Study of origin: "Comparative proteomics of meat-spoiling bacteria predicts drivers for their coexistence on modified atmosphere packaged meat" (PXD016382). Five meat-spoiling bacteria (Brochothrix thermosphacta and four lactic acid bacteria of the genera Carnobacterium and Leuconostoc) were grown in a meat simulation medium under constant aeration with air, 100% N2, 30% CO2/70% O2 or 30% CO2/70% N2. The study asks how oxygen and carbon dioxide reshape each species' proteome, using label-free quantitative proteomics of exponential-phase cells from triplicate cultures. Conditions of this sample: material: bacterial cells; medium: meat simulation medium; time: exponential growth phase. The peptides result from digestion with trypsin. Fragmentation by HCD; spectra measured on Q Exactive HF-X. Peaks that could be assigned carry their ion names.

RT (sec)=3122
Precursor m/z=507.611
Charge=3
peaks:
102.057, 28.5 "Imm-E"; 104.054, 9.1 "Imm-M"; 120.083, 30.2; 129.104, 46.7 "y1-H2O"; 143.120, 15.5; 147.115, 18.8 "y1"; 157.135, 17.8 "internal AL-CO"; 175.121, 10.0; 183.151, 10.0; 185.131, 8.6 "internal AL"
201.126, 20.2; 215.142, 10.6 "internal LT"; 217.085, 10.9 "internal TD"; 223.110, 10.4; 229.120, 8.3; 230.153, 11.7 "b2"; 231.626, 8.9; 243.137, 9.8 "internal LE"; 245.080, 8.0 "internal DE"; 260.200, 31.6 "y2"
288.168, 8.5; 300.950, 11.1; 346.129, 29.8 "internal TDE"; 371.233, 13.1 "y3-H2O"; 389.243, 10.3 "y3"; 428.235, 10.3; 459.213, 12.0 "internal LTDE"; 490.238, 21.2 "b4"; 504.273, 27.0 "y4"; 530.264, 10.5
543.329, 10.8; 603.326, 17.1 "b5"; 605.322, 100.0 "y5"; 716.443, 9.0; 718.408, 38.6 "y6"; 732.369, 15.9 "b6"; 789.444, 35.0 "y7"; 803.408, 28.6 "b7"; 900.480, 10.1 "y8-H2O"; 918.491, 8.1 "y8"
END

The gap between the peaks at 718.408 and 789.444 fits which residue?
The observed gap, 71.036, agrees with the residue mass of alanine (A), 71.037.

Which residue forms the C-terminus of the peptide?
K, lysine.

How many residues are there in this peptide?
Length: 13 residues.

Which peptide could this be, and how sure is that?
TKEMLEALTDEIK (good)

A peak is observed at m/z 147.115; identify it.
Ion: y1. m/z: 147.115. Corresponds to the last residue (K), charge 1+.

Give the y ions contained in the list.
y1, y2, y3, y4, y5, y6, y7 and y8.